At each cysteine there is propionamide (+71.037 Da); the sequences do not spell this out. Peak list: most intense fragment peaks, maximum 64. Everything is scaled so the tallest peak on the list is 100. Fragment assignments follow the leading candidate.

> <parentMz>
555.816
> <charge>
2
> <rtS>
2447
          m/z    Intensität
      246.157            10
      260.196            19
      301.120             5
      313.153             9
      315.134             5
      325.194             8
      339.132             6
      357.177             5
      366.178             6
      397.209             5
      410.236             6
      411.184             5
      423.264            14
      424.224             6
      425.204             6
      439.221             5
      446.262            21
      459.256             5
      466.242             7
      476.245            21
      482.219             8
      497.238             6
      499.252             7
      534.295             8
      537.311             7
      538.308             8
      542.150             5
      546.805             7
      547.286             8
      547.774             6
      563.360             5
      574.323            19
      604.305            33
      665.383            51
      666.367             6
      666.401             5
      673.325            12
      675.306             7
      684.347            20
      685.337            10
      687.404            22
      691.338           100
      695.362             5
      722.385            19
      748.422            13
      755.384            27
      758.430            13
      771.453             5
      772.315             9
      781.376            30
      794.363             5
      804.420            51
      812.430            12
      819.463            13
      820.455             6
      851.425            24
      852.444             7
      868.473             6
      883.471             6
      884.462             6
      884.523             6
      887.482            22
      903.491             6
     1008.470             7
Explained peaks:
  260.196 y2 +LK
  446.262 y4 +GE
  574.323 y5 +Q
  687.404 y6 +L
  758.430 y7 +A
  424.224 b4
  537.311 b5 +L
  722.385 b7 +QG
  851.425 b8 +E
  852.444 y8-NH3
  546.805 parent-H2O 2+
Best match: QIE[Dehydrated]ALQGELK (45%)
Measured neutral mass: 1109.617 Da

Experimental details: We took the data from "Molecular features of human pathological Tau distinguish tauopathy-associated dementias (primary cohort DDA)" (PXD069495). Organism: Homo sapiens. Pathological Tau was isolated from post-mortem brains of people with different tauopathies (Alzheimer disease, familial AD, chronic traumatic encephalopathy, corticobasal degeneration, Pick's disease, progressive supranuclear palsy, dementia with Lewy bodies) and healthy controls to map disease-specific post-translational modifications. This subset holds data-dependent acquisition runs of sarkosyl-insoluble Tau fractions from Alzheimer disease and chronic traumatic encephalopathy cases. Sample details: material: cerebral cortex; clinical group: Alzheimer disease; extract: sarkosyl-insoluble fraction. Enzymatic digestion was performed using trypsin. Spectra were acquired on timsTOF Pro.